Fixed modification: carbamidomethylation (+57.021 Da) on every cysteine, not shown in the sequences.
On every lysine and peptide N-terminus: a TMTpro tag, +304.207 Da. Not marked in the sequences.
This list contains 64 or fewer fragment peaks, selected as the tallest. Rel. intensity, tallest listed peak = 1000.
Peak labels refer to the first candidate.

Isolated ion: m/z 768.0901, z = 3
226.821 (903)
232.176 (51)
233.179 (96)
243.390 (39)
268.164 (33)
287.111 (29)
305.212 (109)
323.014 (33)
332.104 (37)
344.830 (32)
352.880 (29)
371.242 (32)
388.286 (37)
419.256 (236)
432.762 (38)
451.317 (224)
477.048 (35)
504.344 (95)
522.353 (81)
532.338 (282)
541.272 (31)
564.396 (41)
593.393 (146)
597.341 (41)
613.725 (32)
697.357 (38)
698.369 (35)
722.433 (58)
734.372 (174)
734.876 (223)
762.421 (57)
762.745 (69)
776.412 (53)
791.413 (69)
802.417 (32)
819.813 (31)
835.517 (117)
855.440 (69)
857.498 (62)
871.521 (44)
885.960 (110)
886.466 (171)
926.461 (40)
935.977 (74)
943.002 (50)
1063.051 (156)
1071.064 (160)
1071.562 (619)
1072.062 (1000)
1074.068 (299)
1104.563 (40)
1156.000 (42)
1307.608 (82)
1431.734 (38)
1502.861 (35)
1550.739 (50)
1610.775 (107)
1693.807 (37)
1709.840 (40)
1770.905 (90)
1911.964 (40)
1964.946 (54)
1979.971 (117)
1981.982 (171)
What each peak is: 451.317 y_1 +K, 522.353 y_2 +A, 593.393 y_3 +A, 722.433 y_4 +E, 835.517 y_5 +L, 1431.734 y_10, 1770.905 y_13 +PIE, 885.960 y_13++, 419.256 b_1 +N, 532.338 b_2 +L, 871.521 b_5 +PIE, 1709.840 b_12, 504.344 a_2, 762.421 precursor-NH3+++, 305.212 intact tag, 886.466 y_13++ M+1
Proposed sequence: NLPIETNIMDLEAAK, carrying a sodium ion in place of a proton (+21.982 Da) at an undetermined site, fairly high

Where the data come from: Cleaved with trypsin. The peptides were measured on Orbitrap Fusion Lumos.